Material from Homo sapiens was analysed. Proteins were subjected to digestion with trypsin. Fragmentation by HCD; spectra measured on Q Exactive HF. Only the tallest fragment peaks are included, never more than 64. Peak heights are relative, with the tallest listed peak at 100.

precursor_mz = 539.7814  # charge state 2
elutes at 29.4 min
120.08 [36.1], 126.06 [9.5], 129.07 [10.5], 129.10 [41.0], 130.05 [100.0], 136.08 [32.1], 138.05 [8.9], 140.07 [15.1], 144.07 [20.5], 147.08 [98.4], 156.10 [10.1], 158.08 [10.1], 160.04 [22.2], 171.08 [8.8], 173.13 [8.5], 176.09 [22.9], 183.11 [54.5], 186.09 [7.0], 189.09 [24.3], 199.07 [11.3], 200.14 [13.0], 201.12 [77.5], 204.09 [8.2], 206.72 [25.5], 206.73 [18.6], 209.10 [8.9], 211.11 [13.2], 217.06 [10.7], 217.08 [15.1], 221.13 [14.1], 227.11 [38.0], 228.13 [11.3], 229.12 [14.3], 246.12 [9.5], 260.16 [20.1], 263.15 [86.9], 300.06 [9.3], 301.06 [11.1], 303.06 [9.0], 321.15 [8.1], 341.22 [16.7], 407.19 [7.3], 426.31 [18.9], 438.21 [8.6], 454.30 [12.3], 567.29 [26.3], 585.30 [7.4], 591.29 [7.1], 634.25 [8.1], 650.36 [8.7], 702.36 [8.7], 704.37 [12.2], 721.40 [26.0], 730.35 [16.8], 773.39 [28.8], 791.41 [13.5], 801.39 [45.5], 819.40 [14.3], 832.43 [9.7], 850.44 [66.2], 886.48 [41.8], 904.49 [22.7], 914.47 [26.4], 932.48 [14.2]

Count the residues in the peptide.
Length: 9 residues.

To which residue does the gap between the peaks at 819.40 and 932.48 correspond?
A residue mass of 113.08, that of leucine or isoleucine (L/I), matches the observed gap of 113.08.

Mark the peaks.
147.08 y1
260.16 y2
650.36 y5
721.40 y6
850.44 y7
229.12 b2
585.30 b5
819.40 b7
932.48 b8
129.07 y1-H2O
130.05 y1-NH3
704.37 y6-NH3
832.43 y7-H2O
211.11 b2-H2O
567.29 b5-H2O
730.35 b6-H2O
801.39 b7-H2O
914.47 b8-H2O
201.12 a2
791.41 a7
904.49 a8
136.08 imm(Y)

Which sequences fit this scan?
EVEARYALQ
Reliability: near certain, 99%

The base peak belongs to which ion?
m/z 130.05, ion y1-NH3, the last residue (Q), charge 1+ after loss of ammonia.

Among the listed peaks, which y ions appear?
y1, y2, y5, y6 and y7.